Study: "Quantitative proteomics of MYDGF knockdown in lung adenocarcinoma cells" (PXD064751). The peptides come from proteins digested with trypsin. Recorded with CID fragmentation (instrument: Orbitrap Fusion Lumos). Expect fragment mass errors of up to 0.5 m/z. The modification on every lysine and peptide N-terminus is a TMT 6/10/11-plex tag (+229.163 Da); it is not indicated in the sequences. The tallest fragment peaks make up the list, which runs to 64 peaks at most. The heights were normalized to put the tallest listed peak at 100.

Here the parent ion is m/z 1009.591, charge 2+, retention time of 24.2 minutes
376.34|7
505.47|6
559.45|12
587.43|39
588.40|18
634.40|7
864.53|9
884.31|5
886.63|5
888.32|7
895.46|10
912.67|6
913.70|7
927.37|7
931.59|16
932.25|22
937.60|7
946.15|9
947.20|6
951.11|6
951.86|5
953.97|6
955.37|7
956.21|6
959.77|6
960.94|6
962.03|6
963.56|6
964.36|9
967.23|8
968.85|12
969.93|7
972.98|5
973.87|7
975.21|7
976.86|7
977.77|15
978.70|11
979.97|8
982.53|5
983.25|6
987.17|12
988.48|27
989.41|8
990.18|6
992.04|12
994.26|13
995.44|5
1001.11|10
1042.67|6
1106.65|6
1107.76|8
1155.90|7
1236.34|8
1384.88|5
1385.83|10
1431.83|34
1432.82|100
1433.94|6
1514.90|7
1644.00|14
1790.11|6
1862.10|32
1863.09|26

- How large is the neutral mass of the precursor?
  2017.167 Da [(m/z − 1.00728) × 2].

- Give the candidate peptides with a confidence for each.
  #1 KPVEELTEEEK	secure

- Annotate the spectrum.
  376.34 y1
505.47 y2
634.40 y3
864.53 y5
977.77 y6
1106.65 y7
1431.83 y10
587.43 b1
912.67 b4
1384.88 b8
959.77 y6-18
895.46 b4-17
559.45 a1
588.40 b1 isotope
978.70 y6 isotope

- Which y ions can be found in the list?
  y1, y2, y3, y5, y6, y7 and y10.

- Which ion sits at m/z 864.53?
  m/z: 864.53 | Ion: y5 | Description: the last 5 residues (TEEEK), charge 1+

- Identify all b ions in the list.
  b1, b4 and b8.

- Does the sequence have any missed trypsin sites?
  There are none.